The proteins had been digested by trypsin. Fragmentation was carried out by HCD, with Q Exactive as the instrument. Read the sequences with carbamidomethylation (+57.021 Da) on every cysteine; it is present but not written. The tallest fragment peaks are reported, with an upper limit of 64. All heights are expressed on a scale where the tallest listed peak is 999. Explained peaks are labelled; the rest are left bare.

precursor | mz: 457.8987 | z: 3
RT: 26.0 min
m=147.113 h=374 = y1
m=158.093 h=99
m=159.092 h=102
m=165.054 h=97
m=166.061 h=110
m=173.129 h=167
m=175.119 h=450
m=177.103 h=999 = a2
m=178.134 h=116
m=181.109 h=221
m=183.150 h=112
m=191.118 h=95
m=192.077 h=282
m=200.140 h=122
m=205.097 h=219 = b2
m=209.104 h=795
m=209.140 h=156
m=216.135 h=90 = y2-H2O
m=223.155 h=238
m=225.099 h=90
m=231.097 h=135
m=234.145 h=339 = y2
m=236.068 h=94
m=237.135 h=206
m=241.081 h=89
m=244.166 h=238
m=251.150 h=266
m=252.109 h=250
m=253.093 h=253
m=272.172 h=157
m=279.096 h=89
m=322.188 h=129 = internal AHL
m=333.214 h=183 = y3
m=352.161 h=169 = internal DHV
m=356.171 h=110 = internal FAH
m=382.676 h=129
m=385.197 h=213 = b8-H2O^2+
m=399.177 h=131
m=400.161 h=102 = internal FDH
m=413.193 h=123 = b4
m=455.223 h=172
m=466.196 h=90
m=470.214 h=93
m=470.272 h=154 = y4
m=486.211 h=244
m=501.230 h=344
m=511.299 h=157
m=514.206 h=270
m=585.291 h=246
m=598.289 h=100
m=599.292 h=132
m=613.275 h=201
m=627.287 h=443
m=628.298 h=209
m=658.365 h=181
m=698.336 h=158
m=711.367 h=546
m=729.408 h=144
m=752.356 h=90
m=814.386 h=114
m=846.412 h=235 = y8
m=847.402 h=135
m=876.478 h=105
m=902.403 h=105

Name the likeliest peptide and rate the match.
* GFAHLGGFDHVSK - 99%